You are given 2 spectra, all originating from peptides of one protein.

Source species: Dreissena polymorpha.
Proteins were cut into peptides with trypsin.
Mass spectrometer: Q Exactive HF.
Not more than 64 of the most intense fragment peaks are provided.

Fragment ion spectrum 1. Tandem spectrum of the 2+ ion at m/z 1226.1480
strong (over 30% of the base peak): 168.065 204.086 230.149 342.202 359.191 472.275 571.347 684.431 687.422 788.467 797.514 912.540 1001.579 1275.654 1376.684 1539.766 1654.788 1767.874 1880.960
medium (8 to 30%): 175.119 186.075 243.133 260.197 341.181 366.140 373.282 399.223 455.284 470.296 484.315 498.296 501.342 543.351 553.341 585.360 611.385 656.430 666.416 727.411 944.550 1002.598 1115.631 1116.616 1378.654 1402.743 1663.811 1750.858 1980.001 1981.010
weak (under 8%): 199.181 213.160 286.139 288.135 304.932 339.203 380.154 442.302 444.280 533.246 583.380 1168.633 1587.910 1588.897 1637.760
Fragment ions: 260.197 (y2+ +LK), 373.282 (y3+ +L), 501.342 (y4+ +Q), 687.422 (y5+ +W), 788.467 (y6+ +T), 944.550 (y8+ +GV), 1001.579 (y9+ +G), 1115.631 (y10+ +N), 1275.654 (y11+ +C[Carbamidomethyl]), 1376.684 (y12+ +T), 1539.766 (y13+ +Y), 1654.788 (y14+ +D), 1767.874 (y15+ +L), 1880.960 (y16+ +L), 230.149 (b2+ +TK), 359.191 (b3+ +E), 472.275 (b4+ +L), 571.347 (b5+ +V), 684.431 (b6+ +L), 797.514 (b7+ +L), 912.540 (b8+ +D), 484.315 (y4-NH3+), 1637.760 (y14-NH3+), 1750.858 (y15-NH3+), 341.181 (b3-H2O+), 553.341 (b5-H2O+), 666.416 (b6-H2O+), 444.280 (a4+), 543.351 (a5+), 656.430 (a6+), 213.160 (internal-LV), 243.133 (internal-EL), 288.135 (internal-TW), 342.202 (internal-ELV), 455.284 (internal-ELVL), 470.296 (internal-KELV)
Peptide matches:
1. TKELVLLDYTC[Carbamidomethyl]NGGVTWQLLK - 99%

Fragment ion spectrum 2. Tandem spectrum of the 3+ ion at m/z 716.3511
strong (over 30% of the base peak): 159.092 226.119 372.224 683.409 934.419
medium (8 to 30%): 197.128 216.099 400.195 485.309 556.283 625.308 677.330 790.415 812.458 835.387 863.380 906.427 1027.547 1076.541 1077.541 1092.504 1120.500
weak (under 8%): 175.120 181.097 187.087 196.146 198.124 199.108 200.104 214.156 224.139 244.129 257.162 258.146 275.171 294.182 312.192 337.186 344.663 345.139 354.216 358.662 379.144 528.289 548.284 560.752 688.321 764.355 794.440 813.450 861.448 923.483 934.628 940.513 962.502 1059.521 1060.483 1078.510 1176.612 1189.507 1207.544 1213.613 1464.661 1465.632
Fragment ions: 275.171 (y2+ +QK), 372.224 (y3+ +P), 485.309 (y4+ +L), 683.409 (y6+ +PT), 812.458 (y7+ +E), 940.513 (y8+ +Q), 1027.547 (y9+ +S), 1213.613 (y10+ +W), 400.195 (b4+), 556.283 (b6+ +GV), 358.662 (b7++ +C[Carbamidomethyl]), 863.380 (b8+ +F), 934.419 (b9+ +A), 1120.500 (b10+ +W), 560.752 (b10++), 1207.544 (b11+ +S), 257.162 (y2-H2O+), 258.146 (y2-NH3+), 354.216 (y3-H2O+), 794.440 (y7-H2O+), 923.483 (y8-NH3+), 1189.507 (b11-H2O+), 528.289 (a6+), 835.387 (a8+), 906.427 (a9+), 1092.504 (a10+), 181.097 (internal-PT-H2O), 198.124 (internal-PQ-CO), 199.108 (internal-PT), 216.099 (internal-SQ), 226.119 (internal-PQ), 294.182 (internal-PTL-H2O), 312.192 (internal-PTL), 345.139 (internal-SQE), 379.144 (internal-C[Carbamidomethyl]FA), 159.092 (immonium W)
Peptide matches:
1. ARGDGVC[Carbamidomethyl]FAWSQEPTLPQK - 99%

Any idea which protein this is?
Reelin (DPMN_004902, A0A9D4RW06).

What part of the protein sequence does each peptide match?
ARGDGVCFAWSQEPTLPQK (305-323), TKELVLLDYTCNGGVTWQLLK (905-925).

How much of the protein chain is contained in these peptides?
The covered part amounts to 40 of 1178 residues (3%).